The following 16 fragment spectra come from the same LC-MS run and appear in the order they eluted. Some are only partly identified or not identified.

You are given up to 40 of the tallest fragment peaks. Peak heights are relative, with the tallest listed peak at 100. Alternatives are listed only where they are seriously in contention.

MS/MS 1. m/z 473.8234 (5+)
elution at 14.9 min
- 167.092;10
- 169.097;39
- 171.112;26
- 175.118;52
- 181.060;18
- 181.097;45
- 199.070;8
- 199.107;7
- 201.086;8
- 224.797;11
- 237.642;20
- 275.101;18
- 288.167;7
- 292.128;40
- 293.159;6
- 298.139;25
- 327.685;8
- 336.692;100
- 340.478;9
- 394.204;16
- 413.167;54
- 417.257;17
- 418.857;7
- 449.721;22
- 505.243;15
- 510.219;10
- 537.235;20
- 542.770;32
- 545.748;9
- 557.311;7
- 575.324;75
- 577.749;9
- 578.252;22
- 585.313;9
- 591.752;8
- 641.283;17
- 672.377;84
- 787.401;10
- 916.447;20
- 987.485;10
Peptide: YQEEM[Oxidation]KH[Carbamidomethyl]YVPAEDPTGGGKR 0.35; else YQEE[Carbamidomethyl]M[Oxidation]KHYVPAEDPTGGGKR 0.15; else YQE[Carbamidomethyl]EM[Oxidation]KHYVPAEDPTGGGKR 0.15; else none of these 0.35
Fragment matches, taking the likeliest candidate: 169.10: PA internal, 171.11: PT-CO internal, 175.12: y(1), 181.10: PT-H2O internal, 199.11: PT internal, 201.09: AE internal, 224.80: y(7)+++, 237.64: y(5)++, 275.10: b(2)-NH3, 288.17: y(6)++, 292.13: b(2), 298.14: PAE internal, 327.69: y(7)-H2O++, 336.69: y(7)++, 340.48: b(7)+++, 394.20: y(8)++, 413.17: PAED internal, 417.26: y(4), 449.72: y(9)-H2O++, 510.22: b(7)++, 542.77: y(11)++, 557.31: y(6)-H2O, 575.32: y(6), 585.31: KH[Carbamidomethyl]YV internal, 591.75: b(8)++, 641.28: b(9)++, 672.38: y(7), 787.40: y(8), 916.45: y(9), 987.49: y(10)

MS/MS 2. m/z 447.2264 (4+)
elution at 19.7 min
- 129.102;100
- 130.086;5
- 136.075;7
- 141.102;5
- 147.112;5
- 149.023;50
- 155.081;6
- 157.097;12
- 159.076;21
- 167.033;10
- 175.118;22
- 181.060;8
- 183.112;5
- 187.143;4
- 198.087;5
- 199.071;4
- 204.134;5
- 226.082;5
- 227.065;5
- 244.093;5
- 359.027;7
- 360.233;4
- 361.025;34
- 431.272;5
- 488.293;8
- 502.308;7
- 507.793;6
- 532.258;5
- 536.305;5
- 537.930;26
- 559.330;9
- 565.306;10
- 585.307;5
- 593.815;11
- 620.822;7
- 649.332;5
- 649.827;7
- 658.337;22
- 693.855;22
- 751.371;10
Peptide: GVQDAE[Carbamidomethyl]DRLNEAQKR 0.25; else GVQDAED[Carbamidomethyl]RLNEAQKR 0.20; else GVQDAEDRLNE[Carbamidomethyl]AQKR 0.20; else GVQDAEDRLNEAQK[Carbamidomethyl]R 0.10; else none of these 0.25
Fragment matches, taking the likeliest candidate: 129.10: a(2), 157.10: b(2), 175.12: y(1), 244.09: QD internal, 431.27: y(3), 502.31: y(4), 507.79: y(8)++, 537.93: b(14)+++, 565.31: y(9)++, 649.33: y(10)-H2O++, 649.83: y(10)-NH3++, 658.34: y(10)++, 693.86: y(11)++, 751.37: y(12)++

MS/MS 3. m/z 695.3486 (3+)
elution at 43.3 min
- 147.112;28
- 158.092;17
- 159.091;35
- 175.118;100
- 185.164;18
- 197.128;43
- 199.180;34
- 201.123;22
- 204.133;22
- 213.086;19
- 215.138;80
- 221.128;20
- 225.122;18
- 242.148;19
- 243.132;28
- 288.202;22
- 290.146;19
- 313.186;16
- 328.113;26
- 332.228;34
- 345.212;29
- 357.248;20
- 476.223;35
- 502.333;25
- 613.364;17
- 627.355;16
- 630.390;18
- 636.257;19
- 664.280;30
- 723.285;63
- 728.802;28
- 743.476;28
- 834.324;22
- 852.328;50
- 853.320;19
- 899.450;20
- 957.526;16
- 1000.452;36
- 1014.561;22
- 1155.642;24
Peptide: GDADFSKYGDDGILQAVK[Carbamidomethyl]K 0.30; else GDADFSKYGDDGILQAVKK[Carbamidomethyl] 0.10; else none of these 0.60
Fragment matches, taking the likeliest candidate: 147.11: y(1), 332.23: y(2), 502.33: y(4), 613.36: y(5)-NH3, 630.39: y(5), 743.48: y(6)

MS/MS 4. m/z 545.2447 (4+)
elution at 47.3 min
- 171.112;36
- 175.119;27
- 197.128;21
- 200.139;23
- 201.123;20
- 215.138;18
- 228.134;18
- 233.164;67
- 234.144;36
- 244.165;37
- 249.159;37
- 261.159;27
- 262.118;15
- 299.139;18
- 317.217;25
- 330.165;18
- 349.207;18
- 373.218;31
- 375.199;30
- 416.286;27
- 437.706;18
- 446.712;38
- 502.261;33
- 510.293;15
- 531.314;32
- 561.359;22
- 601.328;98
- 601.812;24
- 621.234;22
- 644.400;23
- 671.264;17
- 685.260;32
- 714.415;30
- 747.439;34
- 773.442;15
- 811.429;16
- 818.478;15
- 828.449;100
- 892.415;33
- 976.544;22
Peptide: IYYSSSTGNTEQVAEYISK with a calcium ion in place of two protons (+37.947 Da) (unlocalised) 0.40; else none of these 0.60
Fragment matches: 234.14: y(2), 249.16: a(2), 510.29: y(4)

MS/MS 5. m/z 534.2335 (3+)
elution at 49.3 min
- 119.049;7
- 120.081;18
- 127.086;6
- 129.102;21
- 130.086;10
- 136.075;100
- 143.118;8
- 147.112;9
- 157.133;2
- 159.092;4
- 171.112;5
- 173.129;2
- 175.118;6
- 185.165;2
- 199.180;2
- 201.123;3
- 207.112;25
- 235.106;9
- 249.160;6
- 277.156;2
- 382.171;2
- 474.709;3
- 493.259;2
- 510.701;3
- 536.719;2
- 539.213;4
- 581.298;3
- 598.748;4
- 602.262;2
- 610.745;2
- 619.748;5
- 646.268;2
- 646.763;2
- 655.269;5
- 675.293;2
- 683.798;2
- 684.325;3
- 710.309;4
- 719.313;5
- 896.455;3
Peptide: YAYIIENDGFTEK + a calcium ion in place of two protons (+37.947 Da) (site open) 0.40; else none of these 0.60
Fragment matches: 120.08: F immonium, 129.10: y(1)-H2O, 130.09: y(1)-NH3, 136.08: Y immonium, 147.11: y(1), 207.11: a(2), 235.11: b(2), 249.16: YI-CO internal, 277.16: YI internal, 536.72: y(9)-H2O++, 581.30: y(5), 602.26: y(10)++, 675.29: y(11)-NH3++, 683.80: y(11)++, 710.31: y(12)-H2O++, 719.31: y(12)++

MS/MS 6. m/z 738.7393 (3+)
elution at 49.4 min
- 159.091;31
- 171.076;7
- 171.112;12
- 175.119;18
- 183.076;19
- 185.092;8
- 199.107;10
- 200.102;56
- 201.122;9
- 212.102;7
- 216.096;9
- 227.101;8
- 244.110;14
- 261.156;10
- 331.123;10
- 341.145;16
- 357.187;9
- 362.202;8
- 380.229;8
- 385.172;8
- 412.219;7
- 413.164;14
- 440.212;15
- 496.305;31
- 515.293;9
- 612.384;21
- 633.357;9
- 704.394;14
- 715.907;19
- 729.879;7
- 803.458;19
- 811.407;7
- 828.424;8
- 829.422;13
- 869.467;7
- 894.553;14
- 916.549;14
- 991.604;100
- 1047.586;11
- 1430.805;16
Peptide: not identified

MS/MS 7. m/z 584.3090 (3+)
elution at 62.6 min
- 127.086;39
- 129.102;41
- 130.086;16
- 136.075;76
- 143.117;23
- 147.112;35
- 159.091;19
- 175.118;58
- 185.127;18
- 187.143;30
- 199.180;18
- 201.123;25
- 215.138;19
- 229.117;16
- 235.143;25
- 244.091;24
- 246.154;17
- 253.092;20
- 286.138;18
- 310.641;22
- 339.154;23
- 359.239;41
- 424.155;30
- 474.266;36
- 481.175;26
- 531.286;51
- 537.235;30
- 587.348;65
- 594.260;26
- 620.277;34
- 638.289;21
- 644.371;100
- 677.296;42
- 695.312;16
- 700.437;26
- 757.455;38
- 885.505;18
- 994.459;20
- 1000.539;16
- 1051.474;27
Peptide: none found

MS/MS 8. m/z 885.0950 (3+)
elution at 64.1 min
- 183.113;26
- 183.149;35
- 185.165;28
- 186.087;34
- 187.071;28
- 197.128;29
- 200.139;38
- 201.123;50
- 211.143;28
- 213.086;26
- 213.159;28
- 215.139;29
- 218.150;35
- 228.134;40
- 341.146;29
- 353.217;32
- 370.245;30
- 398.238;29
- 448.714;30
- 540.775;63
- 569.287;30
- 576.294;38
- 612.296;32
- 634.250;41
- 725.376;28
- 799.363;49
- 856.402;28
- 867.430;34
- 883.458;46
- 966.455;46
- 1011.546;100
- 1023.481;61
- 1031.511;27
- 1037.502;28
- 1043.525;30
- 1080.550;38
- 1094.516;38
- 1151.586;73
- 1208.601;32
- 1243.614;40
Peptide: unknown

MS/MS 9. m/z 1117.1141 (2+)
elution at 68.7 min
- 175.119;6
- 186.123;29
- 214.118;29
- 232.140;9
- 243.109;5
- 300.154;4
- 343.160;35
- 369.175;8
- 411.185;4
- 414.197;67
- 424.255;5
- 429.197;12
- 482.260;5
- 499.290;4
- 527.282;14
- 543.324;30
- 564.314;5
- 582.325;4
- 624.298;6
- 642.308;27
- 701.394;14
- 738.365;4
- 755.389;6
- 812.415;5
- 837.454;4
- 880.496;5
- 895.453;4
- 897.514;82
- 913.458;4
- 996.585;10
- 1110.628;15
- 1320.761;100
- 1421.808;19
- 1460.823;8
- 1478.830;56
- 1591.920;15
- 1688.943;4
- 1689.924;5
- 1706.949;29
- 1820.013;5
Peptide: [Carbamidomethyl]-GVEAIDLGTPINVPVGTPTLGR 0.70; else none of these 0.30
Fragment matches: 175.12: y(1), 186.12: a(2), 214.12: b(2), 232.14: y(2), 300.15: VEA internal, 343.16: b(3), 414.20: b(4), 424.26: PINV internal, 429.20: EAID internal, 499.29: a(5), 527.28: b(5), 543.32: y(5), 624.30: b(6)-H2O, 642.31: b(6), 701.39: y(7), 755.39: b(7), 812.42: b(8), 895.45: b(9)-H2O, 897.51: y(9), 913.46: b(9), 996.59: y(10), 1110.63: y(11), 1320.76: y(13), 1421.81: y(14), 1460.82: y(15)-H2O, 1478.83: y(15), 1591.92: y(16), 1688.94: y(17)-H2O, 1689.92: y(17)-NH3, 1706.95: y(17), 1820.01: y(18)

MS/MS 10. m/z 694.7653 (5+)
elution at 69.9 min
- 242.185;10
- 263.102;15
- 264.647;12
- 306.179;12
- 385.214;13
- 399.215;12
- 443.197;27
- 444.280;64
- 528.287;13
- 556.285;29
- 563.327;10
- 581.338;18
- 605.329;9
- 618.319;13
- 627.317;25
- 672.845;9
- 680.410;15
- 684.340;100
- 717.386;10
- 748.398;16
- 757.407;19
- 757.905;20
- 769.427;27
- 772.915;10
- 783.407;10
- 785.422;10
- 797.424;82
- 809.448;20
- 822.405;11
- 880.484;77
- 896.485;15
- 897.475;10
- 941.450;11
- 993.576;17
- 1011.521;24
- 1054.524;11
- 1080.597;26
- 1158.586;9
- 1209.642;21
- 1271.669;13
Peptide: [Carbamidomethyl]-RDNIAGLVDFLKNPTTYDGLESIAEVHPSIK 0.70; else none of these 0.30
Fragment matches: 242.19: y(2)-H2O, 263.10: DF internal, 399.22: b(7)++, 443.20: b(3), 444.28: y(4), 528.29: a(4), 556.29: b(4), 563.33: y(5)-H2O, 581.34: y(5), 605.33: y(11)++, 627.32: b(5), 680.41: y(6), 684.34: b(6), 748.40: b(13)-H2O++, 757.41: b(13)++, 757.91: b(13)++ 13C, 769.43: a(7), 797.42: b(7), 809.45: y(7), 880.48: y(8), 896.49: b(8), 993.58: y(9), 1011.52: b(9), 1080.60: y(10), 1158.59: b(10), 1209.64: y(11), 1271.67: b(11)

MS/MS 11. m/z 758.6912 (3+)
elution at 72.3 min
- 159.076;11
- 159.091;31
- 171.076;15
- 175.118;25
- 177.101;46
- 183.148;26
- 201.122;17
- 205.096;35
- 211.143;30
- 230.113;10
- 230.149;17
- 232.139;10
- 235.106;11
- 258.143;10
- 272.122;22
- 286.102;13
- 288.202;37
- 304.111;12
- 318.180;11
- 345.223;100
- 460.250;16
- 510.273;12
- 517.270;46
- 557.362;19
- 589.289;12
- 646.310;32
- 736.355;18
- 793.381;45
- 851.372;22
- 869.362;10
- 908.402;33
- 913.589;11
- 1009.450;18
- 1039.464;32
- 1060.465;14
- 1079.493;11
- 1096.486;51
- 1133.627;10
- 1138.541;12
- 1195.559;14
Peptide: GFLGYSDEPLVSTDFEGD[Carbamidomethyl]LR 0.65; else none of these 0.35
Fragment matches: 175.12: y(1), 177.10: a(2), 183.15: PL-CO internal, 205.10: b(2), 211.14: PL internal, 286.10: STD-H2O internal, 288.20: y(2), 304.11: STD internal, 318.18: b(3), 460.25: y(3), 517.27: y(4), 646.31: y(5), 793.38: y(6), 869.36: b(8), 908.40: y(7), 1009.45: y(8), 1079.49: b(10), 1096.49: y(9), 1195.56: y(10)

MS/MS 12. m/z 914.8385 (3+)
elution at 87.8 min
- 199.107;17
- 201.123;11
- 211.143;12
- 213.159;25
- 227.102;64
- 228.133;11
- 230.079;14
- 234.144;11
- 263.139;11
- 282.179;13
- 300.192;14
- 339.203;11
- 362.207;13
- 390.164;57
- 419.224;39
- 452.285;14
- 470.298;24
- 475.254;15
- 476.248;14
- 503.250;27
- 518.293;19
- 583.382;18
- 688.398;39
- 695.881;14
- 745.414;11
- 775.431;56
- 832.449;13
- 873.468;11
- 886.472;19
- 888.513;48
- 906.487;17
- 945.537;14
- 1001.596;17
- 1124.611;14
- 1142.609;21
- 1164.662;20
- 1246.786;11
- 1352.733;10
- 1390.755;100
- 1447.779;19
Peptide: VISLGIGD[Carbamidomethyl]TTQPIPEYILSGLVGGASK 0.70; else none of these 0.30
Fragment matches: 199.11: PE-CO internal, 201.12: IS internal, 211.14: PI internal, 213.16: b(2), 227.10: PE internal, 228.13: GIG internal, 230.08: GD[Carbamidomethyl] internal, 234.14: y(2), 282.18: b(3)-H2O, 300.19: b(3), 339.20: QPI internal, 362.21: y(4), 390.16: PEY internal, 419.22: y(5), 452.29: b(5)-H2O, 470.30: b(5), 503.25: IPEY internal, 518.29: y(6), 583.38: b(6), 688.40: y(8), 695.88: y(14)++, 775.43: y(9), 888.51: y(10), 1001.60: y(11), 1142.61: b(11), 1164.66: y(12), 1352.73: b(13), 1390.76: y(14)

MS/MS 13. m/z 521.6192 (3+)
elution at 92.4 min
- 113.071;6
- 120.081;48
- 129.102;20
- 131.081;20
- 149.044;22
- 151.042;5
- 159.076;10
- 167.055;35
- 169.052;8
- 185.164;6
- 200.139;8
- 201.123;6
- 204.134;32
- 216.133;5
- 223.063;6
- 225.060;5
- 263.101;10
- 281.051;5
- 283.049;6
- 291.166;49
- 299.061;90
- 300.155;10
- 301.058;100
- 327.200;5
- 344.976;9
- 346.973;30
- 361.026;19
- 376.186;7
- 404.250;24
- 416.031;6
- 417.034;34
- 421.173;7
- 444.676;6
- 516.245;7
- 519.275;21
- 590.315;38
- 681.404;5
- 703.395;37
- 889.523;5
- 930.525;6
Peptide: none found

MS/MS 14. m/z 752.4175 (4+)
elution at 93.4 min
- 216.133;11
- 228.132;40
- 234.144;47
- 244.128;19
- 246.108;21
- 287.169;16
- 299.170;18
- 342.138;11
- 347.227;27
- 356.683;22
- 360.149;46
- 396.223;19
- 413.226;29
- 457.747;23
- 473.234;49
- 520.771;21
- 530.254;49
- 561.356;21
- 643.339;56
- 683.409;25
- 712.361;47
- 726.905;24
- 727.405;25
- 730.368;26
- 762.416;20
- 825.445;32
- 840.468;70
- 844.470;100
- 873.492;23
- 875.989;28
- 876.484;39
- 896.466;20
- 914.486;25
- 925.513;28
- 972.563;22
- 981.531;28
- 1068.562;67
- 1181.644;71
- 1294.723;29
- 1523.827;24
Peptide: [Carbamidomethyl]-STNIGISLASGVVAGVASAIISHPADTLLSK 0.75; else none of these 0.25
Fragment matches: 216.13: y(2)-H2O, 228.13: NI internal, 234.14: y(2), 244.13: SGV internal, 246.11: b(2), 299.17: AGVA internal, 342.14: b(3)-H2O, 347.23: y(3), 360.15: b(3), 473.23: b(4), 530.25: b(5), 561.36: y(5), 643.34: b(6), 712.36: b(7)-H2O, 726.91: y(14)++, 727.41: y(14)++ 13C, 730.37: b(7), 762.42: y(15)++, 825.45: b(8)-H2O, 840.47: y(17)++, 844.47: y(8), 875.99: y(18)++, 876.48: y(18)++ 13C, 896.47: b(9)-H2O, 914.49: b(9), 925.51: y(19)++, 981.53: y(9), 1068.56: y(10), 1181.64: y(11), 1294.72: y(12), 1523.83: y(15)

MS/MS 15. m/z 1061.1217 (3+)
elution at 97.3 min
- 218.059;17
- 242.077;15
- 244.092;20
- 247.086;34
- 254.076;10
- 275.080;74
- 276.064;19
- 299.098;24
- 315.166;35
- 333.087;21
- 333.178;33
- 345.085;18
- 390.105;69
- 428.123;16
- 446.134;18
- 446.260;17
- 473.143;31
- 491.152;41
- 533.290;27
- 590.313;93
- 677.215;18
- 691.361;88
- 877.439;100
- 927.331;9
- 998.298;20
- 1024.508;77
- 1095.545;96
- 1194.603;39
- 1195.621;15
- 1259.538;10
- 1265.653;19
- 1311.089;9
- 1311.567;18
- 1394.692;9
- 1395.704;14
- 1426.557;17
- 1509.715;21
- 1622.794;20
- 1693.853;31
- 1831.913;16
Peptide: [Carbamidomethyl]-GC[Carbamidomethyl]DTADC[Carbamidomethyl]NDDAVHALDEAVAFWTGSLEGK 0.70; else none of these 0.30
Fragment matches: 247.09: a(2), 275.08: b(2), 276.06: C[Carbamidomethyl]D internal, 315.17: y(3)-H2O, 333.18: y(3), 390.11: b(3), 446.26: y(4), 473.14: b(4)-H2O, 491.15: b(4), 533.29: y(5), 590.31: y(6), 677.22: b(6), 691.36: y(7), 877.44: y(8), 1024.51: y(9), 1095.55: y(10), 1194.60: y(11), 1265.65: y(12), 1394.69: y(13), 1395.70: y(13) 13C, 1509.72: y(14), 1622.79: y(15), 1693.85: y(16)

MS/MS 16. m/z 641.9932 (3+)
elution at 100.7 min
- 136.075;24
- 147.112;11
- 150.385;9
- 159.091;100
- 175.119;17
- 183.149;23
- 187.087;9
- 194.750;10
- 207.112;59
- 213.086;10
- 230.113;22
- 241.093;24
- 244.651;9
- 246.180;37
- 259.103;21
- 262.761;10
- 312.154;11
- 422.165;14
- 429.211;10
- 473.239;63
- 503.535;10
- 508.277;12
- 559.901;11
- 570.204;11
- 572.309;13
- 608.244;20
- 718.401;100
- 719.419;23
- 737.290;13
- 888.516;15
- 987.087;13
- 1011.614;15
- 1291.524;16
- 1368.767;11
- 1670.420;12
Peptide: [Carbamidomethyl]-NSYWELWGLPLFDVK 0.75; else none of these 0.25
Fragment matches: 136.08: Y immonium, 147.11: y(1), 159.09: W immonium, 241.09: b(2)-H2O, 246.18: y(2), 259.10: b(2), 422.17: b(3), 429.21: WEL internal, 473.24: PLFD internal, 508.28: y(4), 572.31: PLFDV internal, 608.24: b(4), 737.29: b(5), 888.52: y(8)

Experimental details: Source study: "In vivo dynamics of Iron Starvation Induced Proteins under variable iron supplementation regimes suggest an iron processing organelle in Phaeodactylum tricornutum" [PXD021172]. Organism of origin: Phaeodactylum tricornutum. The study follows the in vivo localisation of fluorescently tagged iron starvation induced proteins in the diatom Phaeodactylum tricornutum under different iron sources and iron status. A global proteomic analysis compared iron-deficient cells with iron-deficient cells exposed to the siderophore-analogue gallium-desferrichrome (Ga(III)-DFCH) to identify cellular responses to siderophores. Sample details: material: cells. The proteins were cleaved with trypsin. The instrument used was Q Exactive Plus.